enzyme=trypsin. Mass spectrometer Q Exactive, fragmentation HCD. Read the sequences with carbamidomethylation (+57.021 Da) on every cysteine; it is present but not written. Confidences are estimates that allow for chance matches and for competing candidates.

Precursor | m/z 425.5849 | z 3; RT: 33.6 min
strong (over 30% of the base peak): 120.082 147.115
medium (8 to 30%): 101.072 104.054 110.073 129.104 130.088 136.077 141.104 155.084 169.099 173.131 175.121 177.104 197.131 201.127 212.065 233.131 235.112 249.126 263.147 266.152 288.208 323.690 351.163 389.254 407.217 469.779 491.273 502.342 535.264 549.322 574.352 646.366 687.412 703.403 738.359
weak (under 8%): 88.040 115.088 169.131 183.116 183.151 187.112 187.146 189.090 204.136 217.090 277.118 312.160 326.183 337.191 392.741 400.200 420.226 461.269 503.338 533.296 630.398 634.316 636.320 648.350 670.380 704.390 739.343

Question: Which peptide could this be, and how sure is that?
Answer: APPAPGPGQLTLR, 99%

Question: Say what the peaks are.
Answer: 175.121 = y1, 288.208 = y2, 389.254 = y3, 502.342 = y4, 630.398 = y5, 392.741 = y7²⁺, 469.779 = y9²⁺, 169.099 = b2, 266.152 = b3, 337.191 = b4, 461.269 = y9-NH3²⁺, 141.104 = a2, 420.226 = int. PPAPG, 101.072 = imm. Q

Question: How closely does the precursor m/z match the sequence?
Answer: Error in ppm: +14.6 (calculated m/z 425.5787).

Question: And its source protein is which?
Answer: Synaptic vesicle membrane protein VAT-1 homolog (VAT1, Q99536), residues 70 to 82.

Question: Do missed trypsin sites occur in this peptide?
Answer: No missed cleavages.

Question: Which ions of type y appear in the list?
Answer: y1, y2, y3, y4, y5, y7 and y9.